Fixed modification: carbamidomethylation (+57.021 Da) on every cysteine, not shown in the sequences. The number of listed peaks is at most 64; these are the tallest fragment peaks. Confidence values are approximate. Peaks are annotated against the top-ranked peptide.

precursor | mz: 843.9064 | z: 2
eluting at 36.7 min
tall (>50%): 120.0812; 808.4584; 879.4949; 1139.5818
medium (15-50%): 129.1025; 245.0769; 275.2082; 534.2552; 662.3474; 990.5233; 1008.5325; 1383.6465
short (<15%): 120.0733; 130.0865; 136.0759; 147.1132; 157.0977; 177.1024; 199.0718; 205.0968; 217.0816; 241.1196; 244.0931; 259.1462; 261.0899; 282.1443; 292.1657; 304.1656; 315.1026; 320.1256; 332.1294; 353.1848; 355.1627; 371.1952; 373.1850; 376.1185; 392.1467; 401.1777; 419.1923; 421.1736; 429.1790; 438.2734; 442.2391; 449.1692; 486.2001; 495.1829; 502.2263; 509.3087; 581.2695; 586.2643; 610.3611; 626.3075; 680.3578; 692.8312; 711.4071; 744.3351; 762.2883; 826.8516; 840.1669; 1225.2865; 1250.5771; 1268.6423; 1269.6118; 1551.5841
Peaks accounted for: {"120.0812": "immonium F", "129.1025": "a2", "130.0865": "y1-NH3", "136.0759": "immonium Y", "147.1132": "y1", "157.0977": "b2", "177.1024": "internal GF-CO", "205.0968": "internal GF", "217.0816": "internal N[+0.9840]E-CO", "245.0769": "internal N[+0.9840]E", "261.0899": "internal EM", "275.2082": "y2", "292.1657": "internal YK", "304.1656": "b3", "320.1256": "internal GFN[+0.9840]", "332.1294": "internal MEA", "371.1952": "internal APTT", "376.1185": "internal N[+0.9840]EM", "392.1467": "internal FN[+0.9840]E", "401.1777": "b4-H2O", "419.1923": "b4", "429.1790": "internal MEAP", "438.2734": "y3", "449.1692": "internal GFN[+0.9840]E", "509.3087": "y4", "534.2552": "internal PTTAY", "610.3611": "y5", "626.3075": "y11-NH3++", "711.4071": "y6", "808.4584": "y7", "879.4949": "y8", "990.5233": "y9-H2O", "1008.5325": "y9", "1139.5818": "y10", "1383.6465": "y12"}
Peptide matches:
  VGFN[+0.9840]EMEAPTTAYKK (confident)
Mods: deamidation on N4 | Precursor mass error: +0.7 ppm | Bond coverage: 13 of 14 | From protein: Hematopoietic lineage cell-specific protein (HCLS1, P14317) | Location: 210-224 | Taxon: Homo sapiens | Measured neutral mass: 1685.798 Da | Order not fixed by the main ion series: V1-G2

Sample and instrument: Species of origin: Homo sapiens. Fragmentation = HCD.